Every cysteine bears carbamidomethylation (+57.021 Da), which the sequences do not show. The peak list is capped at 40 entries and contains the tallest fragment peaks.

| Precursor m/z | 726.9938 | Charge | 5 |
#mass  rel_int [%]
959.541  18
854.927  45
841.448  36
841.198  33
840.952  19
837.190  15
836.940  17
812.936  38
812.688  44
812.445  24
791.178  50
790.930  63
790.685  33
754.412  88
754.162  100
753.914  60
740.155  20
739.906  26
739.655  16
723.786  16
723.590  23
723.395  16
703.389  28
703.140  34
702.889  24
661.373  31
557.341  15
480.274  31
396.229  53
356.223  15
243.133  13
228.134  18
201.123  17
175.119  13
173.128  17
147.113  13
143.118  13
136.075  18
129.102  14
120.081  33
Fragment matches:
120.081,imm. F
129.102,a2
175.119,y1
396.229,y7(2+)
480.274,y9(2+)
557.341,y5
661.373,y13(2+)
723.395,prec-17(5+)
723.590,prec-17(5+) iso1
723.786,prec-17(5+) iso2
959.541,y9
Plausible peptides:
- VGINSFGFGGSNVHIILRPNTQPPPAPAPHATLPR isolated at M+1	55%

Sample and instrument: The sample derives from Homo sapiens. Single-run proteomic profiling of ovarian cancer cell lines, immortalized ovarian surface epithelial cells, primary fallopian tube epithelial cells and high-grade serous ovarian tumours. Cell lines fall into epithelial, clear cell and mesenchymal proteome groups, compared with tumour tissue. Recorded for this sample: material: cell line; strain: 59M. Fragmentation type: HCD.